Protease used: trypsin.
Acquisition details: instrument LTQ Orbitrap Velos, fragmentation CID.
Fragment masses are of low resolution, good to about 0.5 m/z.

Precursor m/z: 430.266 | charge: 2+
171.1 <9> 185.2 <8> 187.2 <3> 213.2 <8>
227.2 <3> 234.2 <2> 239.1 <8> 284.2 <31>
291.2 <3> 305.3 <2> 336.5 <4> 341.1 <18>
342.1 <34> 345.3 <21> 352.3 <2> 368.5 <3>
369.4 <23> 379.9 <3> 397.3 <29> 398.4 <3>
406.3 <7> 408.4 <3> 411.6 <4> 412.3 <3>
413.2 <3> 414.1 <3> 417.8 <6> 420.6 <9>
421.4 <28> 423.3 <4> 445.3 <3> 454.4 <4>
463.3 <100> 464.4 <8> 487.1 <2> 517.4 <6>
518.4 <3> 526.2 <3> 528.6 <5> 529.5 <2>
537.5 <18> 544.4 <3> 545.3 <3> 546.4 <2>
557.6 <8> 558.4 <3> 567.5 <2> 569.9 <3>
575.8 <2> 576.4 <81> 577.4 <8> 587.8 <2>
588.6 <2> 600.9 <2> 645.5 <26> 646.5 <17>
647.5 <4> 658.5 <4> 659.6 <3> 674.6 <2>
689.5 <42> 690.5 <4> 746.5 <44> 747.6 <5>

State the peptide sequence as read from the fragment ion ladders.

Precursor m/z 430.266, charge 2+, neutral mass 858.517 Da.

y ladder from the C-terminus, baseline water + proton = 19.018:
y2 234.2: +215.2 = a gap, perhaps K/Q + S, or N + T
y3 305.3: +71.1 = A
y4 406.3: +101.0 = T
y5 463.3: +57.0 = G
y6 576.4: +113.1 = L/I
y7 689.5: +113.1 = L/I
y8 746.5: +57.0 = G
Remainder from the last y ion to MH+: 113.0 = L/I

Reading from the N-terminal end, the b series starts at a proton (1.007):
b2 171.1: +170.1 = a gap, perhaps A + V, or G + L/I
b3 284.2: +113.1 = L/I
b4 397.3: +113.1 = L/I
b5 454.4: +57.1 = G

Putting the steps together: LGLLGTA[215.2]. This is not a full sequence. L is written for L/I.

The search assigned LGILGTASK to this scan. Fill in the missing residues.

- SK: calculated 215.127, observed 215.2
Its calculated mass is 858.517 Da, and the precursor gives 858.517.

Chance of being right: 0.99
Peak assignments:
y2: 234.2
y3: 305.3
y4: 406.3
y5: 463.3
y6: 576.4
y7: 689.5
y7^2: 345.3
y8: 746.5
b2: 171.1
b3: 284.2
b4: 397.3
b5: 454.4
y5-H2O: 445.3
b6-H2O: 537.5
a4: 369.4
parent-H2O^2: 421.4
b4 isotope: 398.4
y5 isotope: 464.4
y6 isotope: 577.4
y7 isotope: 690.5
y8 isotope: 747.6